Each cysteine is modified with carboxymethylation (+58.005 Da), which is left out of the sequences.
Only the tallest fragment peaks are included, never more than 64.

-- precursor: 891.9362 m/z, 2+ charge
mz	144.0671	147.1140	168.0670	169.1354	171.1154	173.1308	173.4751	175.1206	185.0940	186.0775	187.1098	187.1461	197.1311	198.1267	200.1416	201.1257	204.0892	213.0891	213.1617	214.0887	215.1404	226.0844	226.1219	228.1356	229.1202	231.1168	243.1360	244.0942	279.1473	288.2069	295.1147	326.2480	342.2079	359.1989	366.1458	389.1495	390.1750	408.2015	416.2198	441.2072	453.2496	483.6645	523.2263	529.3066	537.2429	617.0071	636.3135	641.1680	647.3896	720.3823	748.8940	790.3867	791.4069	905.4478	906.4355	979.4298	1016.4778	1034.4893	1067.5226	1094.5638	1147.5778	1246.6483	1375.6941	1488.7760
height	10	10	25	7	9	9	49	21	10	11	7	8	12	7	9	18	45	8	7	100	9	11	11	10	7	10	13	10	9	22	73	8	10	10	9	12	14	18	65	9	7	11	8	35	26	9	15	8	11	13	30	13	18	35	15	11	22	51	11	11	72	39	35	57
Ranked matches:
1. FM(+15.99)LEVIENFDIGPDK (high, 99%)
Modifications: oxidation on M2 | Calculated mass: 1781.8546 Da | Mass error: +1.8 ppm | Explained intensity: 56% | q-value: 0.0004
Annotated peaks: y1 = 147.11, y3 = 359.20, y4 = 416.22, y5 = 529.31, y7 = 791.41, y8 = 905.45, y9 = 1034.49, y10 = 1147.58, y11 = 1246.65, y12 = 1375.69, y13 = 1488.78, b2 = 295.11, b3 = 408.20, b4 = 537.24, b5 = 636.31, y9-H2O = 1016.48, b2-CH4SO = 231.12, IG internal = 171.12, PD-CO internal = 185.09, EV-CO internal = 201.13, PD internal = 213.09, VI internal = 213.16, LE-CO internal = 215.14, EN-H2O internal = 226.08, EV internal = 229.12, LE internal = 243.14, EN internal = 244.09, LEV internal = 342.21, M(+15.99)LE internal = 390.18

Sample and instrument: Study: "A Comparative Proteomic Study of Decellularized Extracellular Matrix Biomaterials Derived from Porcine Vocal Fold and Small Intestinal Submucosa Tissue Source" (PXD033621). The sample under study is from Sus scrofa. Experimental condition: material: small intestinal submucosa; treatment: decellularized (commercial). The peptides result from digestion with trypsin. The spectra were recorded on Orbitrap Fusion.